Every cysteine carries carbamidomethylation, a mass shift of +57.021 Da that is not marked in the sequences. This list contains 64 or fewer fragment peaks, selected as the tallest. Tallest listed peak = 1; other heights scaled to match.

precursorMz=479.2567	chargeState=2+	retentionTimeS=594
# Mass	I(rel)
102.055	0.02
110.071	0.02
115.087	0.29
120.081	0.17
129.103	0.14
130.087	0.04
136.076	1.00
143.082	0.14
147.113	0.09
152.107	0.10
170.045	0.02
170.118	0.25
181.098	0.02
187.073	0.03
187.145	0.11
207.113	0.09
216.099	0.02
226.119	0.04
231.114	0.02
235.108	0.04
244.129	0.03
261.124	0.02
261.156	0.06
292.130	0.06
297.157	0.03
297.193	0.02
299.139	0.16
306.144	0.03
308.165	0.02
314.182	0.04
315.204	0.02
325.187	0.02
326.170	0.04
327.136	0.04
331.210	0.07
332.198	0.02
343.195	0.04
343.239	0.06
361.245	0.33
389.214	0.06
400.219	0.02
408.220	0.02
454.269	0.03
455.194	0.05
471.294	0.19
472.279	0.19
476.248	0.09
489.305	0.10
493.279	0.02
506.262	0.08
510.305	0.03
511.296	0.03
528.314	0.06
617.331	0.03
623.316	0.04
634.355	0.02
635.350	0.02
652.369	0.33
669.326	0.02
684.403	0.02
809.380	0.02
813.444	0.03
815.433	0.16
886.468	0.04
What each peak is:
mz,ion
115.087,a2
129.103,y1-H2O
130.087,y1-NH3
136.076,Y immonium
143.082,b2
147.113,y1
207.113,internal AY-CO
235.108,internal AY
292.130,internal YQ
299.139,internal YY-CO
306.144,b3
327.136,internal YY
361.245,y2
408.220,y5++
455.194,internal YYQ
471.294,y3-H2O
472.279,y3-NH3
489.305,y3
506.262,internal YQK[hydroxyisobutyryl]
634.355,y4-H2O
652.369,y4
669.326,internal YYQK[hydroxyisobutyryl]
815.433,y5
886.468,y6
Call: AAYYQK[hydroxyisobutyryl]K 0.90
Modified residues: hydroxyisobutyrylation on K6; Formula: C45H68N10O13; Calculated monoisotopic mass: 956.4967 Da; Precursor error: +2.2 ppm; Matched intensity: 67%; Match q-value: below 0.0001; Protein: Syntaxin-12 (Stx12, Q9ER00); Species: Mus musculus; Neutral mass: 956.499 Da; Order not shown by the fragments: none

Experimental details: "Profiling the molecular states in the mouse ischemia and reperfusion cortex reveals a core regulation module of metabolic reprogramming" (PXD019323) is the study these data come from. The sample originates from Mus musculus. The study examines how lactate accumulating during the ischemia stage of ischemic stroke affects brain injury through protein lysine lactylation. Label-free proteome and lactylproteome profiling compared mouse ischemic cortex from sham mice, mice after 6 h ischemia, and mice after 1.5 h ischemia plus 24 h reperfusion, with three replicates per group. Digestion protease: trypsin. The instrument in this experiment was Q Exactive Plus; ions were fragmented by HCD.